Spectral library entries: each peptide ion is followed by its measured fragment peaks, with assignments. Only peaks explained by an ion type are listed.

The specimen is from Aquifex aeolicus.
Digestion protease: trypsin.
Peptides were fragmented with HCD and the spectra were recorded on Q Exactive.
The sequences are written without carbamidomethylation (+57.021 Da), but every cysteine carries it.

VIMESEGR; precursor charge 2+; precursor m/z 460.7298
[708.299:999] "y6"
[185.164:619] "a2"
[577.259:207] "y5"
[448.215:123] "y4"
[213.159:111] "b2"
[175.120:79] "y1"
P(correct): 98%

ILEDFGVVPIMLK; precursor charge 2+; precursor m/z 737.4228
[601.374:999] "y5"
[199.180:804] "a2"
[856.532:557] "y8"
[227.175:500] "b2"
[1247.669:399] "y11"
[700.444:365] "y6"
[1118.623:306] "y10"
[1003.605:236] "y9"
[358.162:203] "internal-LED"
[391.236:141] "y3"
[215.139:119] "internal-LE-CO"
[342.183:117] "internal-PIM"
[243.134:117] "internal-LE"
[455.271:92] "internal-PIML"
[471.246:83] "b4"
[799.509:81] "y7"
[245.076:78] "internal-ED"
[183.149:74] "internal-PI-CO"
[211.144:73] "internal-PI"
[505.231:72] "internal-LEDF"
[419.192:65] "internal-DFGV"
[356.218:61] "b3"
[320.123:58] "internal-DFG"
[260.197:57] "y2"
[1360.749:53] "y12"
[197.128:50] "internal-VP"
[304.166:42] "internal-FGV"
P(correct): 99%